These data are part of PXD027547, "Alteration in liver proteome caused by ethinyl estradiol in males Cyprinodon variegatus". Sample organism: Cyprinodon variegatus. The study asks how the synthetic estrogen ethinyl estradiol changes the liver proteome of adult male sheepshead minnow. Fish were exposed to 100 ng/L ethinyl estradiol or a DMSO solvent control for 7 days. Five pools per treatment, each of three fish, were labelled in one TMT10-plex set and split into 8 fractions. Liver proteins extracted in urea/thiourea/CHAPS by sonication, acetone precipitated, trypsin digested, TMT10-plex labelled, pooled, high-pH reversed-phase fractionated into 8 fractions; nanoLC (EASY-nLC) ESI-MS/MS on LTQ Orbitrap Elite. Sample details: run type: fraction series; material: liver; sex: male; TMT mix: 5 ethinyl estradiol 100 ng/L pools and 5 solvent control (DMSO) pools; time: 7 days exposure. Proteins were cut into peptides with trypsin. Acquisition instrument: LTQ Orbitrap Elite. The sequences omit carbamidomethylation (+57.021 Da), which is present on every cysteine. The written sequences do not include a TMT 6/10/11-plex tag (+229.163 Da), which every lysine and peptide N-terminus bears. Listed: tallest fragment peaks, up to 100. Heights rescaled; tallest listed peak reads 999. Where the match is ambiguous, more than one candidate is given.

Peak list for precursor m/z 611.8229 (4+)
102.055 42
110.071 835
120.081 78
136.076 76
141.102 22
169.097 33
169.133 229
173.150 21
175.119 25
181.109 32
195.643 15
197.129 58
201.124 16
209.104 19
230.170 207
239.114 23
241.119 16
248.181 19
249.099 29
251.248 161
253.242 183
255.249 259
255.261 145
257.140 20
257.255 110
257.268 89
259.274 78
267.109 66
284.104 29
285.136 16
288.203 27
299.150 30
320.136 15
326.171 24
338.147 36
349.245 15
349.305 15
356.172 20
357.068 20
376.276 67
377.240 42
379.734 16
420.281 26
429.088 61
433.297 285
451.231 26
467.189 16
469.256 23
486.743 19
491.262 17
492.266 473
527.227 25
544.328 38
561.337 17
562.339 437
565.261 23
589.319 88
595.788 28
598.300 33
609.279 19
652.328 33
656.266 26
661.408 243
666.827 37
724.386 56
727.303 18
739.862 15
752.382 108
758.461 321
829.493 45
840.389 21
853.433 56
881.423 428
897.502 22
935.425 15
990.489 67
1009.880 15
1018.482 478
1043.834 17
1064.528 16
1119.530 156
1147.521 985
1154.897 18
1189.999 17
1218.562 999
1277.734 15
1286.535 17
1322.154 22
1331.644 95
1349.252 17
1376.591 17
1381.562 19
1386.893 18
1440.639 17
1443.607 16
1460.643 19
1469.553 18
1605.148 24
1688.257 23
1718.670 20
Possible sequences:
  FDPYEHEALFHAPVEGK (high)
Mods: only the fixed ones
Elemental formula: C109[13C]8H168N24[15N]2O31
Intensity explained: 79%
Bond coverage: 16 of 16
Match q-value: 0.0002
Species: Cyprinodon variegatus
Neutral mass: 2443.262 Da
Order taken from the database: none
Annotation: 376.276 y1, 433.297 y2, 562.339 y3, 661.408 y4, 758.461 y5, 379.734 y5++, 829.493 y6, 377.240 b1, 492.266 b2, 589.319 b3, 752.382 b4, 881.423 b5, 1018.482 b6, 1147.521 b7, 1218.562 b8, 1331.644 b9, 739.862 b10++, 544.328 y3-H2O, 565.261 b7-H2O++, 349.245 a1, 724.386 a4, 853.433 a5, 990.489 a6, 1119.530 a7, 141.102 internal AP-CO, 169.097 internal AP, 169.133 internal PV-CO, 181.109 internal HA-CO, 197.129 internal PV, 209.104 internal HA, 239.114 internal EH-CO, 249.099 internal EH-H2O, 257.140 internal FH-CO, 267.109 internal EH, 285.136 internal FH, 320.136 internal HEA-H2O, 326.171 internal PVE, 338.147 internal HEA, 356.172 internal FHA, 451.231 internal HEAL, 467.189 internal EHEA, 469.256 internal ALFH, 527.227 internal PYEH, 656.266 internal PYEHE, 727.303 internal PYEHEA, 102.055 Imm-E, 110.071 Imm-H, 120.081 Imm-F, 136.076 Imm-Y, 230.170 tag ion